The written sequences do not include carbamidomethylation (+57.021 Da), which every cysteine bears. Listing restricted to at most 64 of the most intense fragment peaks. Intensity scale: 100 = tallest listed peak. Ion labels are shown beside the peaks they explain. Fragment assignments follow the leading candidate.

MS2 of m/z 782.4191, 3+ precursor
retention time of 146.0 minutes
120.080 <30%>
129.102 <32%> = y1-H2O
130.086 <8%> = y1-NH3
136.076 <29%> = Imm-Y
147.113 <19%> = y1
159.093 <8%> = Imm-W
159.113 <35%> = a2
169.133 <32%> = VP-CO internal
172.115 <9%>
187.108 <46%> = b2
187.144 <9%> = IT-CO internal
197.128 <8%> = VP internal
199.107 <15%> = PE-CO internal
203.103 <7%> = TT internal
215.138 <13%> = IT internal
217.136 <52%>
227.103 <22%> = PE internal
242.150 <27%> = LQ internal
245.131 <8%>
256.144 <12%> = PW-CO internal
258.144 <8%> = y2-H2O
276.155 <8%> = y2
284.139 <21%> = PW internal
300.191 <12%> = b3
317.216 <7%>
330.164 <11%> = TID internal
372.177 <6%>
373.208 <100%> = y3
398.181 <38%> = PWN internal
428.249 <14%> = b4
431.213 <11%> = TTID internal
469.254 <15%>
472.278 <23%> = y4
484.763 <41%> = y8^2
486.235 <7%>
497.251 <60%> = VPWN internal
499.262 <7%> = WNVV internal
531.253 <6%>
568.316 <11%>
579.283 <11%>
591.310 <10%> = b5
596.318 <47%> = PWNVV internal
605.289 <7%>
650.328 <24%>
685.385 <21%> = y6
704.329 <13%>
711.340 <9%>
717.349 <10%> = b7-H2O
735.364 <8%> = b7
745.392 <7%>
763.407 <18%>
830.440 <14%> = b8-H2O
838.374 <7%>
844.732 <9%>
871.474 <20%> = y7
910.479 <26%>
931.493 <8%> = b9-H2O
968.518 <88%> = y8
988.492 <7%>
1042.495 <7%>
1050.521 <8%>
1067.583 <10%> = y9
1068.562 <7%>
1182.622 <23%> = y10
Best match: SVLQYGSITTIDVPWNVVPEK
P(correct): 0.99
Mods: none | Monoisotopic mass: 2344.2315 Da | Mass error: +1.7 ppm | Explained intensity: 75% | Bonds covered: 14 of 20 | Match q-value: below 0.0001 | Protein's organism: Homo sapiens | Specificity: one end was not made by the enzyme

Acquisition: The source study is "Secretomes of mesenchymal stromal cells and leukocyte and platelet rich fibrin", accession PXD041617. Biological source: Homo sapiens. Conditioned media (48 h supplement-free culture or L-PRF), 3 kDa ultrafiltration, BCA assay, 10 µg protein trypsin digested; 0.5 µg peptides on Ultimate 3000 nano-LC with Orbitrap Exploris 480, label-free quantitation. Sample conditions: material: L-PRF conditioned medium; extract: conditioned medium, 3 kDa ultrafiltration. The protein sample was treated with trypsin for digestion. Precursors were fragmented using HCD.